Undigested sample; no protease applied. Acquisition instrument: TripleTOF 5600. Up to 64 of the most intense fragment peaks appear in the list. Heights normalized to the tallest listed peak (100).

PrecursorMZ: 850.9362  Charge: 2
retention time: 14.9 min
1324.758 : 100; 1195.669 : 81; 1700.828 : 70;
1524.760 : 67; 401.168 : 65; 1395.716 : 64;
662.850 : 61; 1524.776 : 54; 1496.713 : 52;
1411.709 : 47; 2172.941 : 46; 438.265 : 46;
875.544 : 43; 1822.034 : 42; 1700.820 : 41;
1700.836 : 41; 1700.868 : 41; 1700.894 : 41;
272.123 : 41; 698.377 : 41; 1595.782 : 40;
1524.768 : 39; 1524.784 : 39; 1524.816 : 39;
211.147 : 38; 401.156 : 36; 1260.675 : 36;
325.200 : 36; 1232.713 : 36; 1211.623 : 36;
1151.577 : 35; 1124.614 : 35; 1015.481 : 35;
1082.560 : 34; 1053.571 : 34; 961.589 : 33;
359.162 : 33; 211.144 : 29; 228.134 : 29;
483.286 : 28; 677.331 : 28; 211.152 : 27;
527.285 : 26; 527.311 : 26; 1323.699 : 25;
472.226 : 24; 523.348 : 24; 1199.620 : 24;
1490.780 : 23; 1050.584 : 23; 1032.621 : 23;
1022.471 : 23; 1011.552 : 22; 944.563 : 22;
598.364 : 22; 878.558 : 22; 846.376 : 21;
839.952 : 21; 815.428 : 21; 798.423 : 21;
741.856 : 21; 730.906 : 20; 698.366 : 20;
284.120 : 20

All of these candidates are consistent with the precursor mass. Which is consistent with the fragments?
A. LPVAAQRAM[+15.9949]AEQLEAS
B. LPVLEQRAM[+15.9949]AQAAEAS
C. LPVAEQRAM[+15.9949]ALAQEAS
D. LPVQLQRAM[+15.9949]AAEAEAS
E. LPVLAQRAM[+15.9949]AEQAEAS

Option: D; peptide: LPVQLQRAM[+15.9949]AAEAEAS. Count the b and y ions that match: 5 for A, 6 for B, 5 for C, 11 for D and 6 for E.

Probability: 99%
Matched peaks: 1195.67 is b11; 401.17 is int AEAE; 1395.72 is b13; 662.85 is b12^2; 438.27 is b4; 1700.87 is precursor; 272.12 is int AAE; 698.38 is b13^2; 1524.78 is b14; 1124.61 is b10; 1053.57 is b9; 359.16 is y4-H2O; 211.14 is b2; 1022.47 is y10; 798.42 is b15^2